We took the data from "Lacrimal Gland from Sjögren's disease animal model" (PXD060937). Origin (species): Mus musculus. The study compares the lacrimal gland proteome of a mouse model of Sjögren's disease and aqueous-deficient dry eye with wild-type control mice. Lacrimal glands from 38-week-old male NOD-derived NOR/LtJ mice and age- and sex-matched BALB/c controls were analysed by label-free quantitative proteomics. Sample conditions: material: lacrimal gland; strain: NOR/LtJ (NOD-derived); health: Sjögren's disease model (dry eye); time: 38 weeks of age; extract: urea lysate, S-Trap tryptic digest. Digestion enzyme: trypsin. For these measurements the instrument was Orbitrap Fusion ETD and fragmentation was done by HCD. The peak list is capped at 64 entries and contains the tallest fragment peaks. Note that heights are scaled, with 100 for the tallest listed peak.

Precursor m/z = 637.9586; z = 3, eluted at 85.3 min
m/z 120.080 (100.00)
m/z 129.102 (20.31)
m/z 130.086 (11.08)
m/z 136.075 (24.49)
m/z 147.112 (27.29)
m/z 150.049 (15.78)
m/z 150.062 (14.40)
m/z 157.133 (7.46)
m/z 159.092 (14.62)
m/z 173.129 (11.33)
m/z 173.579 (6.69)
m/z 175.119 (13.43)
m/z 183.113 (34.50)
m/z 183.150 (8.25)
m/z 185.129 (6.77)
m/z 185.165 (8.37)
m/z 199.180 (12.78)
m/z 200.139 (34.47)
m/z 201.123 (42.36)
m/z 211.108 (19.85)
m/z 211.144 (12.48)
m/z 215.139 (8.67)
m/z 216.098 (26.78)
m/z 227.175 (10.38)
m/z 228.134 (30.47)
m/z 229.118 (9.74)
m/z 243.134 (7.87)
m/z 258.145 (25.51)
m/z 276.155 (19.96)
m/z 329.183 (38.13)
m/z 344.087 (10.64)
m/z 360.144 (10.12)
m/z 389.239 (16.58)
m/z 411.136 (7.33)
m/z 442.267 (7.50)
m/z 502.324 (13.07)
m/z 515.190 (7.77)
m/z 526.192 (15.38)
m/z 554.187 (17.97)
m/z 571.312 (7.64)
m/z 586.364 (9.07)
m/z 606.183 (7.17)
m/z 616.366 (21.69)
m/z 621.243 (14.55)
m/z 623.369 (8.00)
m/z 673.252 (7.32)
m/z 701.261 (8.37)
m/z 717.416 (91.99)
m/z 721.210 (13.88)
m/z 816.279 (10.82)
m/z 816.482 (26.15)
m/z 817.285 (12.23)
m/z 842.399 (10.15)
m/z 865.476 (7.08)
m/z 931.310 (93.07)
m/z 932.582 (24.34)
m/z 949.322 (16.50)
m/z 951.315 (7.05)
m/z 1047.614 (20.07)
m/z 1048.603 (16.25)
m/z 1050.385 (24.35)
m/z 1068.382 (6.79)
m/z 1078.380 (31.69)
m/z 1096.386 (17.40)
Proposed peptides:
* EVGC[+45.9877]HFDDFVTNLIEK, 0.99
Mods: methylthio (MMTS) blocking on C4
Precursor mass error: -0.2 ppm
Intensity explained: 67%
Backbone bonds with an ion: 9 of 15
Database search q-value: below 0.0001
Taxon: Mus musculus
Precursor neutral mass: 1910.854 Da
Order not shown by the fragments: E1-V2, G3-D8
Fragment ions:
m/z 120.080 (100.00) imm(F)
m/z 129.102 (20.31) y1-H2O
m/z 130.086 (11.08) y1-NH3
m/z 136.075 (24.49) ?
m/z 147.112 (27.29) y1
m/z 150.049 (15.78) ?
m/z 150.062 (14.40) ?
m/z 157.133 (7.46) ?
m/z 159.092 (14.62) ?
m/z 173.129 (11.33) ?
m/z 173.579 (6.69) ?
m/z 175.119 (13.43) ?
m/z 183.113 (34.50) ?
m/z 183.150 (8.25) ?
m/z 185.129 (6.77) ?
m/z 185.165 (8.37) ?
m/z 199.180 (12.78) int. LI-CO
m/z 200.139 (34.47) int. NL-CO
m/z 201.123 (42.36) a2
m/z 211.108 (19.85) b2-H2O
m/z 211.144 (12.48) ?
m/z 215.139 (8.67) int. IE-CO
m/z 216.098 (26.78) int. TN
m/z 227.175 (10.38) int. LI
m/z 228.134 (30.47) int. NL
m/z 229.118 (9.74) b2
m/z 243.134 (7.87) int. IE
m/z 258.145 (25.51) a3
m/z 276.155 (19.96) y2
m/z 329.183 (38.13) int. TNL
m/z 344.087 (10.64) int. GC[+45.9877]H
m/z 360.144 (10.12) ?
m/z 389.239 (16.58) y3
m/z 411.136 (7.33) ?
m/z 442.267 (7.50) int. TNLI
m/z 502.324 (13.07) y4
m/z 515.190 (7.77) int. HFDD
m/z 526.192 (15.38) ?
m/z 554.187 (17.97) b5-H2O
m/z 571.312 (7.64) ?
m/z 586.364 (9.07) ?
m/z 606.183 (7.17) ?
m/z 616.366 (21.69) y5
m/z 621.243 (14.55) ?
m/z 623.369 (8.00) ?
m/z 673.252 (7.32) ?
m/z 701.261 (8.37) ?
m/z 717.416 (91.99) y6
m/z 721.210 (13.88) ?
m/z 816.279 (10.82) b7-H2O
m/z 816.482 (26.15) y7
m/z 817.285 (12.23) ?
m/z 842.399 (10.15) ?
m/z 865.476 (7.08) ?
m/z 931.310 (93.07) b8-H2O
m/z 932.582 (24.34) ?
m/z 949.322 (16.50) b8
m/z 951.315 (7.05) ?
m/z 1047.614 (20.07) ?
m/z 1048.603 (16.25) ?
m/z 1050.385 (24.35) ?
m/z 1068.382 (6.79) ?
m/z 1078.380 (31.69) b9-H2O
m/z 1096.386 (17.40) b9